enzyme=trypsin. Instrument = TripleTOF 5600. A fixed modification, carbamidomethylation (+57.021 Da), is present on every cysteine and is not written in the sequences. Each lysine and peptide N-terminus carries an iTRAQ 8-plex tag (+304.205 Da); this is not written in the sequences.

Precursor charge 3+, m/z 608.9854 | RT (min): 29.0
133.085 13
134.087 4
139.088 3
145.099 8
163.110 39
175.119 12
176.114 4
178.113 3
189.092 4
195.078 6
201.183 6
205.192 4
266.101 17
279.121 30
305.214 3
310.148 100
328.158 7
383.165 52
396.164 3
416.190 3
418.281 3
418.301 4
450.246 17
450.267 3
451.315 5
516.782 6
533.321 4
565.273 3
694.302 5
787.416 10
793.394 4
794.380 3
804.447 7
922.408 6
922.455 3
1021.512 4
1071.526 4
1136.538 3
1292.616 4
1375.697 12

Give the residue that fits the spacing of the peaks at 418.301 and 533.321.
The gap comes to 115.020. The residue that fits is aspartate (D), residue mass 115.027.

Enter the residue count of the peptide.
It contains 12 residues.

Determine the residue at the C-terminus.
R (arginine).

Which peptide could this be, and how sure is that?
1) LDRDVEVEDFQR	99%

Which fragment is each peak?
y1 (175.119); y3 (450.246); y4 (565.273); y5 (694.302); y6 (793.394); y7 (922.408); y8 (1021.512); y9 (1136.538); y10 (1292.616); b1 (418.301); b2 (533.321); b4 (804.447); b6++ (516.782); b9 (1375.697); b4-NH3 (787.416); tag ion (305.214)